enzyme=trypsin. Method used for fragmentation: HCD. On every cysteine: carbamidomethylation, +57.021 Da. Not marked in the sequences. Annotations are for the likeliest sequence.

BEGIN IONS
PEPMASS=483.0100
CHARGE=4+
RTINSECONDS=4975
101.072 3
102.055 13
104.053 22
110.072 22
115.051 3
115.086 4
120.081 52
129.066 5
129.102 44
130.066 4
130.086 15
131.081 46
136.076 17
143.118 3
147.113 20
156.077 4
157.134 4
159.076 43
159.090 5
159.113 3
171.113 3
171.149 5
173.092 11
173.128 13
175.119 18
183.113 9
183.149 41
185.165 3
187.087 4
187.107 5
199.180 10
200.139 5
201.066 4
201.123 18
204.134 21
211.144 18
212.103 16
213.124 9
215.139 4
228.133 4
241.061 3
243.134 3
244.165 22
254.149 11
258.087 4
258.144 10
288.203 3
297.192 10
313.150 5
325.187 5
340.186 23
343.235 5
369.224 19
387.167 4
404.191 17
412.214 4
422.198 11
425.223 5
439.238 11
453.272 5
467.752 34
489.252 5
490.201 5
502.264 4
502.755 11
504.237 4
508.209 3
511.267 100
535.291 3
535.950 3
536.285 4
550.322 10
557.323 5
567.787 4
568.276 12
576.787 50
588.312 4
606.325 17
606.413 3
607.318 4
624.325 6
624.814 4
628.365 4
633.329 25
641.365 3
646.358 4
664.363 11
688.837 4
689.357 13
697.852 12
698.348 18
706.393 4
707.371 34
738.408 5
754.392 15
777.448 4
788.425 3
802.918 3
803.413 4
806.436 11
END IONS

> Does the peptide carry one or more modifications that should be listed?
No.

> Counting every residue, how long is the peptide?
Length: 19 residues.

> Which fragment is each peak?
175.119 y1
369.224 y3
439.238 y8^2
467.752 y9^2
511.267 y10^2
576.787 y11^2
633.329 y12^2
697.852 y13^2
754.392 y14^2
802.918 y15^2
115.051 b2
212.103 b3
325.187 b4
664.363 b7
777.448 b8
502.264 y10-H2O^2
502.755 y10-NH3^2
567.787 y11-H2O^2
568.276 y11-NH3^2
624.325 y12-H2O^2
624.814 y12-NH3^2
646.358 b7-H2O
297.192 a4
340.186 internal PLE
453.272 internal LPLE
550.322 internal PLPLE
102.055 immonium E
104.053 immonium M
110.072 immonium H
698.348 y13^2 isotope
803.413 y15^2 isotope

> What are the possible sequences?
GGPLPLEIMSGGGTHRPPR (0.99)

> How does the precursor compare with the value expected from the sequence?
The computed m/z is 483.0085; the error is therefore +3.0 ppm.

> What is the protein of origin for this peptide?
Unconventional myosin-If (MYO1F, O00160), residues 964 to 982.

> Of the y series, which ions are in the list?
y1, y3, y8, y9, y10, y11, y12, y13, y14 and y15.